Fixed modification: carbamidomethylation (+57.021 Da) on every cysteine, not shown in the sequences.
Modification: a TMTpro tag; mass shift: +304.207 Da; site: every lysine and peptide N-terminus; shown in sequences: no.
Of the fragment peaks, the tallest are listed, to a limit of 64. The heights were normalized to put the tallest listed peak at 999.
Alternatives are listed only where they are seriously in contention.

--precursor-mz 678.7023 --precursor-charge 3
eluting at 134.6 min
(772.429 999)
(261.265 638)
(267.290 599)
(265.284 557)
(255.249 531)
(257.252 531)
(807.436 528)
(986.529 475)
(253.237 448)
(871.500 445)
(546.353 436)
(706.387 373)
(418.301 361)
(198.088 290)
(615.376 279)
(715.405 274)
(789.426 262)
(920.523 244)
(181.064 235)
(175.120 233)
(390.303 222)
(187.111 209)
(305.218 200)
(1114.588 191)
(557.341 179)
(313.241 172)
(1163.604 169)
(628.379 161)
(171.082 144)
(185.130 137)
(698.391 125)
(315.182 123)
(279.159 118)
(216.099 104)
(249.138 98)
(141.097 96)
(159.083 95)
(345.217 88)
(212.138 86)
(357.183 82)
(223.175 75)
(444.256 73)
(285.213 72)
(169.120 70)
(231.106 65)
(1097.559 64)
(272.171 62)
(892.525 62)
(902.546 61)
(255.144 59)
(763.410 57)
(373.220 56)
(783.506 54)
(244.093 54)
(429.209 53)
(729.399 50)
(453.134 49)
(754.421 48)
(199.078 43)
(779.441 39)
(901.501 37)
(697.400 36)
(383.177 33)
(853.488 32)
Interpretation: IQCTLQDVGSALATPR (99%)
Modified residues: only the fixed ones
Precursor error: -2.4 ppm
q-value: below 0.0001
Protein match: Corrinoid adenosyltransferase MMAB (Mmab, A0A9J7FZ58)
Protein positions: 111-126
Taxon: Cricetulus griseus
Order not shown by the fragments: none
Matched peaks: y1 175.120; int AL 185.130; y3(2+) 187.111; int GSA-H2O 198.088; int GSA 216.099; int QD 244.093; y2-NH3 255.144; y2 272.171; y3 373.220; a1 390.303; b1 418.301; y4 444.256; b2 546.353; y5 557.341; y6 628.379; y7-H2O 697.400; y7-NH3 698.391; b3 706.387; y7 715.405; y8-H2O 754.421; y8 772.429; a4 779.441; b4-H2O 789.426; b4 807.436; y9-H2O 853.488; y9 871.500; a5 892.525; b5 920.523; y10 986.529; y11-NH3 1097.559; y11 1114.588; b7 1163.604

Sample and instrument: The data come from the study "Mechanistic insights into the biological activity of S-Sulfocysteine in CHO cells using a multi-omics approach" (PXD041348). organism=Cricetulus griseus. Recorded for this sample: run type: fraction series; strain: CHO-K1 GS; material: cells; extract: tryptic peptides, high pH reversed-phase fraction; fraction: fraction 3. Proteins were cut into peptides with trypsin. Instrument = timsTOF Pro.